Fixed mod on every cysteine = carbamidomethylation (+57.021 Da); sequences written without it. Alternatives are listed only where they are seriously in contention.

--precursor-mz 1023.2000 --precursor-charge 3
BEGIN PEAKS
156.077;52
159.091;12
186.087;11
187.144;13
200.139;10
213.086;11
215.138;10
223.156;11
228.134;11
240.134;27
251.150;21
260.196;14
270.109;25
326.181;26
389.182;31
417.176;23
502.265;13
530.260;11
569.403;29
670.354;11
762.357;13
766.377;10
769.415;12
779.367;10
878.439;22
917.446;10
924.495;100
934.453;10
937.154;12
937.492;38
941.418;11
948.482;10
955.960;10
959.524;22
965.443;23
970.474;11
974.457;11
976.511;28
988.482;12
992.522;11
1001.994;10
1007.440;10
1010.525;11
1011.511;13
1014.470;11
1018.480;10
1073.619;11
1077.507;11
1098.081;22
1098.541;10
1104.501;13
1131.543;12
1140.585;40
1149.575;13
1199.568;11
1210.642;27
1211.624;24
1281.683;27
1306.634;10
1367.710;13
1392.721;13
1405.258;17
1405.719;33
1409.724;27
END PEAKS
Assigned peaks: 156.077 = y1, 240.134 = b3-H2O, 270.109 = internal PDG, 326.181 = y3, 389.182 = internal PQY, 417.176 = internal PDGF, 502.265 = internal PQYI, 530.260 = internal PDGFL, 670.354 = internal PPQYIA, 924.495 = y8, 937.154 = y26+++, 937.492 = y26+++ iso1, 1098.541 = b11-H2O, 1140.585 = y21++, 1199.568 = b12-H2O, 1210.642 = y11, 1281.683 = y12, 1392.721 = y13-NH3, 1409.724 = y13
Best match: ASVPDGFLSELTQQLAQATGKPPQYIAVH as its M+1 isotope, very low; ASVPDGFLSELTQQ[Deamidated]LAQATGKPPQYIAVH, very low; ASVPDGFLSELTQ[Deamidated]QLAQATGKPPQYIAVH, very low; ASVPDGFLSELTQQLAQ[Deamidated]ATGKPPQYIAVH, very low

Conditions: The sample is from Homo sapiens. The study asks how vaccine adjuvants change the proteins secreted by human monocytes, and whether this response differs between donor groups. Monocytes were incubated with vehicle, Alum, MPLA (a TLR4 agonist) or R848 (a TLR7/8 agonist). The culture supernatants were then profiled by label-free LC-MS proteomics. Experimental condition: material: monocyte culture supernatant (secretome); method: SDS-PAGE in-gel digest, nanoLC-MS/MS Q Exactive HCD, label-free. Fragmentation was done with HCD.